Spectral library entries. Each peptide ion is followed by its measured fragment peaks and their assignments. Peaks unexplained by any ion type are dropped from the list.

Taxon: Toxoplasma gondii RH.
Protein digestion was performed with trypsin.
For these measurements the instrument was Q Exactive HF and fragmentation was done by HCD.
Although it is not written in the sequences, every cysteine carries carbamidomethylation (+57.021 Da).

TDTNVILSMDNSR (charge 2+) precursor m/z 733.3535
175.120 21 y1
189.087 10 a2
214.118 9 int NV
216.098 26 int TN
217.082 32 b2
300.121 6 b3-H2O
315.166 10 int TNV
318.129 9 b3
376.194 26 y3
414.159 9 b4-H2O
415.147 9 b4-NH3
432.174 16 b4
503.247 7 a5
514.214 14 b5-NH3
531.242 27 b5
622.260 12 y5
627.297 8 b6-NH3
709.290 54 y6
822.378 80 y7
935.461 100 y8
1034.537 18 y9
1148.567 11 y10
Posterior probability: 99%